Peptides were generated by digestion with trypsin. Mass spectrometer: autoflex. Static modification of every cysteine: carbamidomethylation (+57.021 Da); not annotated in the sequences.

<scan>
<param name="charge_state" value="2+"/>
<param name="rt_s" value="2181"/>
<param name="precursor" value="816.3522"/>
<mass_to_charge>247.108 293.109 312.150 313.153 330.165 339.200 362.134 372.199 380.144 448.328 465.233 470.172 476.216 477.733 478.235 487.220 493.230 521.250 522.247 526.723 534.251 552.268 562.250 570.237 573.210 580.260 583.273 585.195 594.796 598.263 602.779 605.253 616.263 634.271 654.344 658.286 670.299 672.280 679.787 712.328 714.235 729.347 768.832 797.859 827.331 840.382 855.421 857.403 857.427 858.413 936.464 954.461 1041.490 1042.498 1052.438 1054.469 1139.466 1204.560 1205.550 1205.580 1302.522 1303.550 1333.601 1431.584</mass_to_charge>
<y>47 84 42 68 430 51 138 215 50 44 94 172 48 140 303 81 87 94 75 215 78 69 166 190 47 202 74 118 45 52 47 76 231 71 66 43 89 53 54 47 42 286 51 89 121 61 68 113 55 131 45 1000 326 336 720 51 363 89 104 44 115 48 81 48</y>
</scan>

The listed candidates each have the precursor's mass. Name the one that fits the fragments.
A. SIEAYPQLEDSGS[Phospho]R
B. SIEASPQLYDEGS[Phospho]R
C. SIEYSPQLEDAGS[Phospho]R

C. Looking at matched b and y ions, we get 4 for A, 4 for B and 13 for C.

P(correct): 99%
Labelled peaks: b3-H2O = 312.150, b3 = 330.165, int(PQL) = 339.200, int(EYS-H2O) = 362.134, y4-H3PO4 = 372.199, int(EYS) = 380.144, a4 = 465.233, y4 = 470.172, y9-H3PO4^2+ = 477.733, y5-H3PO4 = 487.220, b4 = 493.230, y10-H3PO4^2+ = 521.250, y9^2+ = 526.723, a5 = 552.268, b5-H2O = 562.250, y10^2+ = 570.237, b5 = 580.260, int(PQLED) = 583.273, y5 = 585.195, y11-H3PO4^2+ = 602.779, y6-H3PO4 = 616.263, y6 = 714.235, y7-H3PO4 = 729.347, y7 = 827.331, y8-H3PO4 = 857.403, y9-H3PO4 = 954.461, y10-H3PO4 = 1041.490, y10-H3PO4 isotope = 1042.498, y9 = 1052.438, y10 = 1139.466, y11-H3PO4 = 1204.560, y11 = 1302.522, y12-H3PO4 = 1333.601, y12 = 1431.584